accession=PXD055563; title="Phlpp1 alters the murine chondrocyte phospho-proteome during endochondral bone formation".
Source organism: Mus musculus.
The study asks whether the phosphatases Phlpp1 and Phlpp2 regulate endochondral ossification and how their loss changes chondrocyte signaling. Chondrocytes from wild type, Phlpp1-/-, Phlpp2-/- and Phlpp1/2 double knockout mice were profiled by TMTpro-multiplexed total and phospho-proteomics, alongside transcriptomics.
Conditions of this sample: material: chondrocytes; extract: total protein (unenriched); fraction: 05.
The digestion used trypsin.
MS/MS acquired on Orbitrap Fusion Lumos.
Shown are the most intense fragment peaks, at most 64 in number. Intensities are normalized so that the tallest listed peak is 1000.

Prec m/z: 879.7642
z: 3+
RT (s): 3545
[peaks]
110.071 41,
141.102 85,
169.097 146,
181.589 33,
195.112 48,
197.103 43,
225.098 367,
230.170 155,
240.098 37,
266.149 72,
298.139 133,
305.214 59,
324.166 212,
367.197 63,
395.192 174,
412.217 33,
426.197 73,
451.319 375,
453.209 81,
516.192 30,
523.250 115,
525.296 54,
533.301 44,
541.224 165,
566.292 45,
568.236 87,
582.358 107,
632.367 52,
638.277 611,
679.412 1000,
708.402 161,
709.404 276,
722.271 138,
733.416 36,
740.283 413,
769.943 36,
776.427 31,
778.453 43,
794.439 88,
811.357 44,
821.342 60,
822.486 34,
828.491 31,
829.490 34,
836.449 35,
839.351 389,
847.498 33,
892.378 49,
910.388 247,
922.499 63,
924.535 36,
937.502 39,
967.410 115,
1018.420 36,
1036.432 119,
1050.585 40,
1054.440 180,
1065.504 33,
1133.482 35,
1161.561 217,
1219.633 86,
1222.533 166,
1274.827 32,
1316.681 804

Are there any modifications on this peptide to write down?
Yes, report a TMTpro tag on K23.

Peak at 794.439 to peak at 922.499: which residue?
Between the peaks lies a gap of 128.060, matching glutamine (Q), for which the residue mass is 128.059.

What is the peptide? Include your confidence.
SHVEDGDVAGSPAVPPAEQDPMK[TMTpro] (very high)

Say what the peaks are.
imm(H) (110.071), int. PA-28 (141.102), int. PA (169.097), int. PP (195.112), a2 (197.103), b2 (225.098), int. PPA (266.149), int. PAE (298.139), whole tag (305.214), b3 (324.166), int. PPAE (395.192), int. PAEQ (426.197), y1 (451.319), b4 (453.209), int. PPAEQ (523.250), int. PAEQD (541.224), b5 (568.236), y2 (582.358), int. PPAEQD (638.277), y3 (679.412), b7-18 (722.271), b7 (740.283), y4-18 (776.427), y4 (794.439), a8 (811.357), b8-18 (821.342), b8 (839.351), b9-18 (892.378), b9 (910.388), y5 (922.499), b10 (967.410), b11-18 (1036.432), b11 (1054.440), b12-18 (1133.482), y8 (1219.633), b13 (1222.533), y9 (1316.681)

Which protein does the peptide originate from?
Ribosome-binding protein 1 (Rrbp1, Q99PL5), residues 1462 to 1484.

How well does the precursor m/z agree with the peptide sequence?
Since the calculated m/z is 879.7644, the error works out to -0.2 ppm.

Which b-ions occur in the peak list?
b2, b3, b4, b5, b7, b8, b9, b10, b11 and b13.

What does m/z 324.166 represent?
Peak at m/z 324.166, assigned b3: the first 3 residues (SHV), charge 1+.